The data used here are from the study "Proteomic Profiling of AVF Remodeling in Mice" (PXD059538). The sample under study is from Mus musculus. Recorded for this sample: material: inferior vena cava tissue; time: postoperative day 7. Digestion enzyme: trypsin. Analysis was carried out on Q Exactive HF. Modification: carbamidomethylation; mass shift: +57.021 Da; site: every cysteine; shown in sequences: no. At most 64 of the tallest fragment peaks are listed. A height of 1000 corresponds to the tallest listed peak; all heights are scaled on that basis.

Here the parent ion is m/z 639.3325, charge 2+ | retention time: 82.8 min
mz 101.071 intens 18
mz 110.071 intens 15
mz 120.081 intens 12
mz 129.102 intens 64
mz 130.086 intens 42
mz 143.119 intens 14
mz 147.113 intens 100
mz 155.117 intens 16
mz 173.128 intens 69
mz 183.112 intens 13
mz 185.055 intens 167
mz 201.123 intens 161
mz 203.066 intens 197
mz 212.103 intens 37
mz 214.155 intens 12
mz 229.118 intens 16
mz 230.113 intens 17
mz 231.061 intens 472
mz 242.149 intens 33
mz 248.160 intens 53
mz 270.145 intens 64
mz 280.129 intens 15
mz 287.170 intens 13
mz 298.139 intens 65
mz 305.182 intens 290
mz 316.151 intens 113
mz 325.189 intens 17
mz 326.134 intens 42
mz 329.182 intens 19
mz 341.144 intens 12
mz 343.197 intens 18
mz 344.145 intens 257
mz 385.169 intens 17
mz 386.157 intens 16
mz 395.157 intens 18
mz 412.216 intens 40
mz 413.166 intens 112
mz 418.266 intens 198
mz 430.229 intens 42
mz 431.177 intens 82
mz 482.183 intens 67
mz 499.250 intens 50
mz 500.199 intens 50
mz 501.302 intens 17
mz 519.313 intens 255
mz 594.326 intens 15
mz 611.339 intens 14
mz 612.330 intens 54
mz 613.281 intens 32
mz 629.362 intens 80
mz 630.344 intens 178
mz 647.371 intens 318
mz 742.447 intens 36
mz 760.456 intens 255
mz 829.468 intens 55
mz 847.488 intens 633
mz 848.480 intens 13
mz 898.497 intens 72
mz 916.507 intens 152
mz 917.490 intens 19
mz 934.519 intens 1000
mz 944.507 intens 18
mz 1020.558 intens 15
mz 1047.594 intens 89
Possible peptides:
#1 DDLSSIQTLGTK (prob. 0.99)
PTMs: none; Theoretical neutral mass: 1276.6511 Da; Error: -0.5 ppm; Intensity explained: 87%; Backbone bonds with an ion: 10 of 11; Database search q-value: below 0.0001; Order taken from the database: none
Peak identities: 147.113 [y(1)], 248.160 [y(2)], 305.182 [y(3)], 418.266 [y(4)], 519.313 [y(5)], 647.371 [y(6)], 760.456 [y(7)], 847.488 [y(8)], 934.519 [y(9)], 1047.594 [y(10)], 231.061 [b(2)], 344.145 [b(3)], 431.177 [b(4)], 129.102 [y(1)-18], 130.086 [y(1)-17], 287.170 [y(3)-18], 501.302 [y(5)-18], 629.362 [y(6)-18], 630.344 [y(6)-17], 742.447 [y(7)-18], 916.507 [y(9)-18], 917.490 [y(9)-17], 326.134 [b(3)-18], 413.166 [b(4)-18], 500.199 [b(5)-18], 613.281 [b(6)-18], 203.066 [a(2)], 316.151 [a(3)], 173.128 [int LS-28], 183.112 [int LS-18], 201.123 [int LS], 212.103 [int QT-18], 214.155 [int IQ-28], 229.118 [int DL], 230.113 [int QT], 242.149 [int IQ], 325.189 [int IQT-18], 329.182 [int SIQ], 343.197 [int IQT], 430.229 [int SIQT], 101.071 [immonium Q]